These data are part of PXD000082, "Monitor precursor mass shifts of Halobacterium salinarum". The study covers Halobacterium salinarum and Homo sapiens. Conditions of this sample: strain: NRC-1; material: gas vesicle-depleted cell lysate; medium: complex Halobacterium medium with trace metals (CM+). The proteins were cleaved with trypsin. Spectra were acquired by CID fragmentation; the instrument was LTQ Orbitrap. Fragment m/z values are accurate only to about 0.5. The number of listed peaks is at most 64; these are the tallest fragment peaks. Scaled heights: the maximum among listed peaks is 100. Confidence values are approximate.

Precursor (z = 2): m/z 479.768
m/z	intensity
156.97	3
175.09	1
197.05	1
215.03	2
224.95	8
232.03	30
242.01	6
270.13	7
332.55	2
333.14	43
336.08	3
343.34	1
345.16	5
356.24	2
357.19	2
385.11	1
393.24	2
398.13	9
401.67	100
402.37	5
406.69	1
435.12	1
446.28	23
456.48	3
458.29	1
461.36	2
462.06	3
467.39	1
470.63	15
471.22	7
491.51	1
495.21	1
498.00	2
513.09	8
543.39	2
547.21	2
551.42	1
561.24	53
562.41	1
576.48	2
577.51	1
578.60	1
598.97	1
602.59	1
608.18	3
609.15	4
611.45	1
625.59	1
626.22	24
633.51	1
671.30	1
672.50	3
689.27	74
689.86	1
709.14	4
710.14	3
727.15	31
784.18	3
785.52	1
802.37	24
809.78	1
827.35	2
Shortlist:
* GVIQDITGR 99%
Modifications: none
Monoisotopic mass: 957.5243 Da
Share of listed intensity explained: 83%
Bond coverage: 6 of 8
Precursor neutral mass: 957.521 Da
Stretches of unproven order: G1-V2, G8-R9
Peak labels: 232.03 y2, 333.14 y3, 446.28 y4, 561.24 y5, 689.27 y6, 345.16 y6^2, 802.37 y7, 401.67 y7^2, 270.13 b3, 398.13 b4, 513.09 b5, 626.22 b6, 727.15 b7, 608.18 b6-H2O, 609.15 b6-NH3, 242.01 a3, 470.63 precursor-H2O^2, 562.41 y5 13C